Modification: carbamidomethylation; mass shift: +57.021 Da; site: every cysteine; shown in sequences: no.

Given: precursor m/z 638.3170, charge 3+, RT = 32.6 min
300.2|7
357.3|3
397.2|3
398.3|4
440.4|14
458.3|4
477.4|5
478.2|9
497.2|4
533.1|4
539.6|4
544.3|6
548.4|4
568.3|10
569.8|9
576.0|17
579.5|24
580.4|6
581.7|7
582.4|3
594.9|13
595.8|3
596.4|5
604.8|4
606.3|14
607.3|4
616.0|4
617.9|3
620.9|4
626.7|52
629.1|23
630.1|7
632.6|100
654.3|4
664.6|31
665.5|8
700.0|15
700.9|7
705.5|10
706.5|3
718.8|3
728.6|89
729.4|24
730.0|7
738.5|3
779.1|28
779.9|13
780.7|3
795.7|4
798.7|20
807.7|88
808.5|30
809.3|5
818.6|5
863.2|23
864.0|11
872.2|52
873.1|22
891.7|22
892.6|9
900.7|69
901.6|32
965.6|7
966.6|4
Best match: LGEGTGAAVAMHLVECAAR, probability 99%
PTMs: only the fixed ones; Elemental formula: C79H133N25O26S2; Calculated monoisotopic mass: 1911.9295 Da; Matched intensity: 61%; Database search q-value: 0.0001; Precursor neutral mass: 1911.929 Da
Peaks accounted for:
- 632.6: prec-H2O+++
- 728.6: y14++
- 807.7: y16++
- 900.7: y18++
- 872.2: y17++
- 664.6: y12++
- 779.1: y15++
- 579.5: y10++
- 629.1: y11++
- 798.7: b16++ or y16-H2O++
- 700.0: y13++
- 440.4: b5-H2O
- 606.3: y5
- 568.3: b7-H2O
- 705.5: y6
- 478.2: y8++
- 477.4: y4
- 818.6: y7
- 607.3: y5 isotope
- 548.4: b12++
- 458.3: b5
- 604.8: b13++
- 497.2: b6-H2O
- 654.3: b14++
- 357.3: b4
- 706.5: y6 isotope

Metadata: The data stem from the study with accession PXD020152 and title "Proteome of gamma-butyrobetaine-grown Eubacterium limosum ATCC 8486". organism=Eubacterium limosum. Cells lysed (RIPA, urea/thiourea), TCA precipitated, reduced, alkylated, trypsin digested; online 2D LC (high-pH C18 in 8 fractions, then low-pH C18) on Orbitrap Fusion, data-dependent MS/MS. Experimental condition: strain: ATCC 8486; genome: CP019962.1; material: cells; treatment: gamma-butyrobetaine as growth substrate; dose: 50 mM; medium: defined anaerobic low salt medium. The enzyme used for digestion was trypsin. The instrument was Orbitrap Fusion. Fragment masses are of low resolution, good to about 0.5 m/z.